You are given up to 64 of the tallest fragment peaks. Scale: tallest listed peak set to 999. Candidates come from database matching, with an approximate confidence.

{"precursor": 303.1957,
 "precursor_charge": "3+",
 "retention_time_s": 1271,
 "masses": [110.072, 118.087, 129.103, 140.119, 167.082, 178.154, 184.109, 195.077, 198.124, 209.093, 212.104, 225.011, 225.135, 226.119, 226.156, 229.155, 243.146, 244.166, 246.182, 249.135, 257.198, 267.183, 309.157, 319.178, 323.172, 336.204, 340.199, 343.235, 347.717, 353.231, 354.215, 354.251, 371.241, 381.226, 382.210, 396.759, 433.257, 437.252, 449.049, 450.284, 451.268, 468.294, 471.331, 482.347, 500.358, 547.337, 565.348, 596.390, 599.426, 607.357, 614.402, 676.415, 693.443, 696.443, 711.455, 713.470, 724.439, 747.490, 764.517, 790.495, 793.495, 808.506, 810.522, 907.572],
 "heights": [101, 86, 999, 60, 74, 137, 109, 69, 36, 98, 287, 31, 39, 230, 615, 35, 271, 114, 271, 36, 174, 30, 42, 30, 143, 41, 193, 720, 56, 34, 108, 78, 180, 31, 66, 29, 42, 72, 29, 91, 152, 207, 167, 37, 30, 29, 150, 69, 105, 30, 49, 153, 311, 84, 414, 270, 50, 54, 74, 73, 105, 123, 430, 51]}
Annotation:
- 118.087: y1
- 229.155: y2-NH3
- 246.182: y2
- 309.157: b3
- 340.199: int(PNK)
- 343.235: y3
- 354.251: int(KKP)
- 371.241: int(NKK)
- 437.252: b4
- 468.294: int(PNKK)
- 471.331: y4
- 482.347: int(KKPK)
- 547.337: b5-H2O
- 565.348: b5
- 599.426: y5
- 693.443: int(PNKKPK)
- 696.443: y6-NH3
- 713.470: y6
- 790.495: b7
- 793.495: y7-NH3
- 810.522: y7
- 907.572: prec
Putative peptide: PPNKKPKV
Confidence: confident, 99%
Modified residues: none
Elemental formula: C42H74N12O10
Calculated monoisotopic mass: 906.5651 Da
Share of listed intensity explained: 41%
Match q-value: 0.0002
From protein: UDP-glucose 6-dehydrogenase (UGDH, O60701)
Measured neutral mass: 906.565 Da
Order not fixed by the main ion series: none

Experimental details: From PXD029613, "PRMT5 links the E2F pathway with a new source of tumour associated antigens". Biological source: Homo sapiens. The sample: strain: HCT116; material: colon cancer cells. Which protease was used? None; the peptides were measured undigested. The measurements were made on Orbitrap Fusion Lumos.